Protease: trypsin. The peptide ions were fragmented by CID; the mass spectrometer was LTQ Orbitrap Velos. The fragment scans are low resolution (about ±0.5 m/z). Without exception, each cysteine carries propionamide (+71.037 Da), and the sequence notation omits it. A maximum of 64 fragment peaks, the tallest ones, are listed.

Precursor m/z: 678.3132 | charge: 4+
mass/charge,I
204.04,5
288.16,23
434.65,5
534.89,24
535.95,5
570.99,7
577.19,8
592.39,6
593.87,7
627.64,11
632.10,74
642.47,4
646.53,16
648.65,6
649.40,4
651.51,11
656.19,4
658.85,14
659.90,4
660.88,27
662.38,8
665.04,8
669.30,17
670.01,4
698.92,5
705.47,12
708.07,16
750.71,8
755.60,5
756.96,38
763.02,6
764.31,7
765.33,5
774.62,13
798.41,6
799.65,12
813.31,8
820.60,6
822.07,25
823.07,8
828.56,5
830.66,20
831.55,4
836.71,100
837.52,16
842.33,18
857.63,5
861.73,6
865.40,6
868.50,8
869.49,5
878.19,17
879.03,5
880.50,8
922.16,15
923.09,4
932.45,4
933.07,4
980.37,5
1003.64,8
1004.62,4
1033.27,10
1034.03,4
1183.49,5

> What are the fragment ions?
204.04 is y2 +GK, 577.19 is y5 +EED, 868.50 is y7 +YK, 534.89 is y9^2 +AE, 1183.49 is y10 +D, 592.39 is y10^2, 763.02 is y13^2 +DII, 820.60 is y14^2 +D, 878.19 is y15^2 +D, 756.96 is y21^3, 799.65 is y22^3 +K, 842.33 is y24^3 +GA, 828.56 is b10, 593.87 is b13^2 +KDD, 651.51 is b14^2 +D, 708.07 is b15^2 +I, 764.31 is b16^2 +I, 822.07 is b17^2 +D, 857.63 is b18^2 +A, 922.16 is b19^2 +E, 1003.64 is b20^2 +Y, 836.71 is b24^3, 705.47 is y6 or y12^2, 813.31 is b17-H2O^2 or b17-NH3^2, 869.49 is y7 M+1

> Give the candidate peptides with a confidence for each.
ADGAKPSGSGKDDDIIDAEYKEEDGK (prob. 0.99)

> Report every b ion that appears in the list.
b10, b13, b14, b15, b16, b17, b18, b19, b20 and b24.